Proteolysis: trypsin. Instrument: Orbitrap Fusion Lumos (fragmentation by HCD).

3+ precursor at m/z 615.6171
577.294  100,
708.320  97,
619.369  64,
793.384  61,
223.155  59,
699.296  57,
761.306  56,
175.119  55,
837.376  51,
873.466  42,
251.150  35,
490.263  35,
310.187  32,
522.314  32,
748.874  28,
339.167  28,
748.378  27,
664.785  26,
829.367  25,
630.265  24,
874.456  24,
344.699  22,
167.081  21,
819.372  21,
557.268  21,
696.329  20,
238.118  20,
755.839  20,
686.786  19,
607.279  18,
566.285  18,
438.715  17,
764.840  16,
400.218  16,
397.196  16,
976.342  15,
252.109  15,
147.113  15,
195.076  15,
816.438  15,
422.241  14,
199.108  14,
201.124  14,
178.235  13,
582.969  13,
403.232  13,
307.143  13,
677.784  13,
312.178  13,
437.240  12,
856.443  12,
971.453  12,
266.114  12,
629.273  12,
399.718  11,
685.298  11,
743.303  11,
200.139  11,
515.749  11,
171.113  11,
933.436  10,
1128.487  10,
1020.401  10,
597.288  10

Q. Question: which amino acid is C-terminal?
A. The residue is arginine (R).

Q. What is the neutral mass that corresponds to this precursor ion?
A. A neutral mass of 1843.829 Da follows from (m/z − 1.00728) × 3.

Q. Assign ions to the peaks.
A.
  175.12 y(1)
  252.11 b(2)
  310.19 y(5)^2
  312.18 y(2)
  344.70 y(6)-H3PO4^2
  437.24 y(8)-H3PO4^2
  522.31 y(4)
  619.37 y(5)
  630.27 b(6)
  743.30 b(7)-H2O
  748.38 y(14)-H3PO4^2
  748.87 y(14)-H3PO4^2 M+1
  761.31 b(7)
  816.44 y(7)-H3PO4
  873.47 y(8)-H3PO4
  971.45 y(8)
  1128.49 b(11)-H3PO4

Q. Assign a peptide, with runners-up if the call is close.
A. HNASYGMLGQS[Phospho]PPLHR
How sure: 99%

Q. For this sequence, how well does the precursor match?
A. Compared with the calculated m/z (615.6136), the error amounts to +5.7 ppm.